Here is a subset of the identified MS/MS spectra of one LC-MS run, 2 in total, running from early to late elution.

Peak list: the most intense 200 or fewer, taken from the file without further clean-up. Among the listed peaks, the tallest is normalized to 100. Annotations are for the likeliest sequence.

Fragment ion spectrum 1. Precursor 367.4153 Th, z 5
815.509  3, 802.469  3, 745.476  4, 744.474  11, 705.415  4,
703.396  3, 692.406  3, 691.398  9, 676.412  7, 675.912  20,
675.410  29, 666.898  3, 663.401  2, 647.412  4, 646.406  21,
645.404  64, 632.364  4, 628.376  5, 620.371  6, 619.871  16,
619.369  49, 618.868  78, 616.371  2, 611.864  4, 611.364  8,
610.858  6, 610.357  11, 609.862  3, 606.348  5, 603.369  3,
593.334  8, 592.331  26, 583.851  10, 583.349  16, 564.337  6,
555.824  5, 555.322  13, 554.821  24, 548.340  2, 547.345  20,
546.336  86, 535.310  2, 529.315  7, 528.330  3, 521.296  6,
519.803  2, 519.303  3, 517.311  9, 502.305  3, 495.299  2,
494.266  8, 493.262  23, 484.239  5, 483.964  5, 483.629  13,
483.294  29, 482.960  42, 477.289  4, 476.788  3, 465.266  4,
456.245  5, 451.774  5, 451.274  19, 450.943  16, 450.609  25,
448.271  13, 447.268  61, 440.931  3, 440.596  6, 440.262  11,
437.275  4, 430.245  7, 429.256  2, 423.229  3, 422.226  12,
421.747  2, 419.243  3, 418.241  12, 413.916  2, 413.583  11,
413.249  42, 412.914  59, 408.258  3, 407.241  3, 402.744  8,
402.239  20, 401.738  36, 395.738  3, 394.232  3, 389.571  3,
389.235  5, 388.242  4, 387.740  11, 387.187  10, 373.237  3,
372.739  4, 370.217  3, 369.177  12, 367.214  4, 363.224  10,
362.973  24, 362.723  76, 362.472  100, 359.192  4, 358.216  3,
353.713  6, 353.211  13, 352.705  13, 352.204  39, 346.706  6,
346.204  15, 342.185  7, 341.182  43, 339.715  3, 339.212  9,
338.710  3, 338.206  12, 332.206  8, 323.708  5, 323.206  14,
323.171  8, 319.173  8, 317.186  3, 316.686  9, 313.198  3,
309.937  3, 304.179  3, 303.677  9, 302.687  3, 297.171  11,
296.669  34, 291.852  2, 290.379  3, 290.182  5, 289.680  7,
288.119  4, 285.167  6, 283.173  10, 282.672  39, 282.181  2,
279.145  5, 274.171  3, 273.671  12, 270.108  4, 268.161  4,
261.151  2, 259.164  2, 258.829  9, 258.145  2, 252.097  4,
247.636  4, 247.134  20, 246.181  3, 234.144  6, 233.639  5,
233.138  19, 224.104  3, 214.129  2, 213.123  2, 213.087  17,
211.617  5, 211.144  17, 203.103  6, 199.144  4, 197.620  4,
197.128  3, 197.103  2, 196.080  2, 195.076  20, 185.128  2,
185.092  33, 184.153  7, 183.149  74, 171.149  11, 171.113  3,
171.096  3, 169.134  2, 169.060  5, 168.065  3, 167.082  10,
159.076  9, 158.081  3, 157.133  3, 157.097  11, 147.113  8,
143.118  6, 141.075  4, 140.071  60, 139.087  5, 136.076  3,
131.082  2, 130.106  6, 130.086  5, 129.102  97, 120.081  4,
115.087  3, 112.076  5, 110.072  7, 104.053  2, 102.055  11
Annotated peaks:
  102.055 a1
  110.072 imm H
  129.102 y1-H2O
  130.086 y1-NH3
  130.106 y1-H2O isotope
  147.113 y1
  203.103 a2
  213.087 b2-H2O
  234.144 y2
  258.145 internal TGV
  270.108 b3-H2O
  273.671 y5++
  274.171 y5++ isotope
  282.181 internal PIA
  285.167 internal AGR
  288.119 b3
  313.198 internal VGR
  323.206 y6++
  323.708 y6++ isotope
  359.192 a4
  369.177 b4-H2O
  372.739 y7++
  387.187 b4
  389.235 y11+++
  389.571 y11+++ isotope
  407.241 internal HAVV
  408.258 y8++
  412.914 y12+++
  413.249 y12+++ isotope
  413.583 y12+++ 2nd isotope
  413.916 y12+++ 3rd isotope
  422.226 internal AGRH
  423.229 internal AGRH isotope
  429.256 y4-H2O
  430.245 y4-NH3
  447.268 y4
  448.271 y4 isotope
  450.609 y13+++
  450.943 y13+++ isotope
  451.274 y13+++ 2nd isotope
  456.245 a5
  476.788 y9++
  482.960 y14+++
  483.294 y14+++ isotope
  483.629 y14+++ 2nd isotope
  483.964 y14+++ 3rd isotope
  484.239 b5
  528.330 y5-H2O
  546.336 y5
  547.345 y5 isotope
  583.349 y11++
  583.851 y11++ isotope
  609.862 y12-H2O++
  610.357 y12-NH3++
  610.858 y12-NH3++ isotope
  611.364 y12-NH3++ 2nd isotope
  611.864 y12-NH3++ 3rd isotope
  618.868 y12++
  619.369 y12++ isotope
  619.871 y12++ 2nd isotope
  620.371 y12++ 3rd isotope
  628.376 y6-NH3
  632.364 internal PIAGRH
  645.404 y6
  646.406 y6 isotope
  647.412 y6 2nd isotope
  666.898 y13-NH3++
  675.410 y13++
  675.912 y13++ isotope
  676.412 y13++ 2nd isotope
  744.474 y7
  745.476 y7 isotope
  815.509 y8
Peptide matches:
1. ETGVPIAGRHAVVVGRSK	very high, 99%
Theoretical neutral mass: 1832.0381 Da
Error: +1.1 ppm
Explained intensity: 47%
Protein: C-1-tetrahydrofolate synthase, cytoplasmic (MTHFD1, P11586)
Observed mass: 1832.040 Da

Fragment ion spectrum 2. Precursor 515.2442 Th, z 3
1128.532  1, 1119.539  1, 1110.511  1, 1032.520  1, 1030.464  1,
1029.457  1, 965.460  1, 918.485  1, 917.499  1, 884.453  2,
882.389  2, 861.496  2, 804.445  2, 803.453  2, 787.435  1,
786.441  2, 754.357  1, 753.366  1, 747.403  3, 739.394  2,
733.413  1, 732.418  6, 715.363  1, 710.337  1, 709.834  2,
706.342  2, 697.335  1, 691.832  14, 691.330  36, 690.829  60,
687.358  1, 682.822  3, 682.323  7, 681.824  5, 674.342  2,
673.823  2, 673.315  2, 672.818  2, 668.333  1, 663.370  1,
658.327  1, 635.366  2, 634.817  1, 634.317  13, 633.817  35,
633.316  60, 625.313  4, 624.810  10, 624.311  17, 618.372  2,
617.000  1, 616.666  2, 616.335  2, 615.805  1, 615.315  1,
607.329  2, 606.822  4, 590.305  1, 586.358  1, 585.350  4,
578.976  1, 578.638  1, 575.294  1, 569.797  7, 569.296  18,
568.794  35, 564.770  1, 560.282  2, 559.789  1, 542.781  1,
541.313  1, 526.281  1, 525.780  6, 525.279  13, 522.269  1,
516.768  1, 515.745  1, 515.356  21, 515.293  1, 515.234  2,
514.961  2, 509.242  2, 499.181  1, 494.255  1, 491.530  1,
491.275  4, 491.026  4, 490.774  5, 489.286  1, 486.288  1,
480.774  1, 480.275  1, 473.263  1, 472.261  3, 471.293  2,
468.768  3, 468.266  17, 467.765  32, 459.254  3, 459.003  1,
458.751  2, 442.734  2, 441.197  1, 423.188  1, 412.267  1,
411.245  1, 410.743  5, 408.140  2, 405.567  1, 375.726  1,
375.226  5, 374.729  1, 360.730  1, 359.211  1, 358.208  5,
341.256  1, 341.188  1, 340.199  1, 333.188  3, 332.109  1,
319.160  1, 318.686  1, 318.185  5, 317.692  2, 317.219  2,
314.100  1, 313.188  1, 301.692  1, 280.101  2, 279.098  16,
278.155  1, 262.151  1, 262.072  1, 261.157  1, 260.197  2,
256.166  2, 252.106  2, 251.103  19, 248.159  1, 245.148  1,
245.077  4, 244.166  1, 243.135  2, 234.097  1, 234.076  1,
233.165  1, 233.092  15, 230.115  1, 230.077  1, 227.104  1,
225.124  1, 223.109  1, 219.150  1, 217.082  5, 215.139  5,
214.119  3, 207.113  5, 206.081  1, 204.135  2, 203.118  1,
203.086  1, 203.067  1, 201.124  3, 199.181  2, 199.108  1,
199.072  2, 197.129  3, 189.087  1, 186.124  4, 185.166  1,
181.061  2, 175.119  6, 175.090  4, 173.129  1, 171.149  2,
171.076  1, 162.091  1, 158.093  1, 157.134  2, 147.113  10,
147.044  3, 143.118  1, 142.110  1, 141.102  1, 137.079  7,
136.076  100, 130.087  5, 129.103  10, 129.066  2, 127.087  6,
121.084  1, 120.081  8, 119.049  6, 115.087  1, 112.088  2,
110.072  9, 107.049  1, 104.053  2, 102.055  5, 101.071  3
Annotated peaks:
  102.055 imm E
  112.088 imm R-NH3
  120.081 imm F
  121.084 imm F isotope
  136.076 imm Y
  137.079 imm Y isotope
  158.093 y1-NH3
  175.119 y1
  189.087 internal ES-CO
  199.072 internal ES-H2O
  203.067 internal SD
  217.082 internal ES
  230.077 internal DN
  245.077 internal DE
  245.148 y4++
  251.103 a2
  252.106 a2 isotope
  262.151 y2
  279.098 b2
  280.101 b2 isotope
  301.692 y5++
  314.100 internal DES-H2O
  332.109 internal DES
  333.188 y3
  375.226 y6++
  375.726 y6++ isotope
  408.140 b3
  410.743 y7++
  411.245 y7++ isotope
  459.254 y8-NH3++
  467.765 y8++
  468.266 y8++ isotope
  468.768 y8++ 2nd isotope
  472.261 y4-NH3
  473.263 y4-NH3 isotope
  489.286 y4
  509.242 parent-H2O+++
  525.279 y9++
  525.780 y9++ isotope
  526.281 y9++ 2nd isotope
  559.789 y10-H2O++
  560.282 y10-NH3++
  568.794 y10++
  569.296 y10++ isotope
  569.797 y10++ 2nd isotope
  585.350 y5-NH3
  586.358 y5-NH3 isotope
  624.311 y11-H2O++
  624.810 y11-H2O++ isotope
  625.313 y11-H2O++ 2nd isotope
  633.316 y11++
  633.817 y11++ isotope
  634.317 y11++ 2nd isotope
  634.817 y11++ 3rd isotope
  681.824 y12-H2O++
  682.323 y12-H2O++ isotope
  682.822 y12-H2O++ 2nd isotope
  690.829 y12++
  691.330 y12++ isotope
  691.832 y12++ 2nd isotope
  732.418 y6-NH3
  803.453 y7-NH3
  917.499 y8-NH3
  1032.520 y9-NH3
Peptide matches:
1. YDESDNAFIRASR	very high, 99%
Theoretical neutral mass: 1542.7063 Da
Error: +2.9 ppm
Explained intensity: 69%
Protein: Mitochondrial import inner membrane translocase subunit TIM44 (TIMM44, O43615)
Observed mass: 1542.711 Da

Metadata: Sample origin: Homo sapiens. Conditions of this sample: method: Q Exactive, LC-MS/MS. The digesting enzyme was trypsin. The peptide ions were fragmented by HCD.